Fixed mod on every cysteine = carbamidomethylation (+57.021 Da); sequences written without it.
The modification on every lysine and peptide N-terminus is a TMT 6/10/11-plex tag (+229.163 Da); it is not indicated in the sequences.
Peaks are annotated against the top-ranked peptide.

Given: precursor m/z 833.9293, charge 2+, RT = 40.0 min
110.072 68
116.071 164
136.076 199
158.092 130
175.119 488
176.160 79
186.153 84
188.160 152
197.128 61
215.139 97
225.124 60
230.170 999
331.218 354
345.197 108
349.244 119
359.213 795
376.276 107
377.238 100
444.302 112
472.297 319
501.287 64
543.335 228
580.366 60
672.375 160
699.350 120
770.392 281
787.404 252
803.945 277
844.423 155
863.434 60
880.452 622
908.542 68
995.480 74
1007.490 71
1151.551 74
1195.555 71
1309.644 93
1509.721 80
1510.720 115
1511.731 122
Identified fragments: 136.08: Y immonium; 158.09: y1-17; 175.12: y1; 230.17: cleaved tag; 331.22: a1; 359.21: b1; 444.30: a2; 472.30: b2; 543.34: b3; 672.38: b4; 787.40: b5; 844.42: b6; 880.45: y8; 995.48: y9; 1007.49: b7; 1151.55: b9; 1195.56: y11
Plausible peptides:
#1 ELAEDGYSGVE[Methyl]VR (strong, 85%)
Molecular formula: C69[13C]4H116N17[15N]O26
Precursor error: +1.7 ppm
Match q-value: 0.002
Protein match: Small ribosomal subunit protein uS3 (Rps3, P62908)
Location: 28-40
Organism: Mus musculus
Stretches of unproven order: S8-G9, V10-V12

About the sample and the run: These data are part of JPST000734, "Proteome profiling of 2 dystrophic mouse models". In terms of species, the sample is from Mus musculus. Sample details: strain: C57BL/6 background; material: tibialis anterior muscle; health: mixed: healthy and Duchenne muscular dystrophy models; time: 80 weeks of age; multiplexed genotypes: wild type, mdx, mdx52 (3 mice each); fraction: IEF fraction 22. Cleavage enzyme: trypsin. Note that the data were acquired on Q Exactive with HCD fragmentation.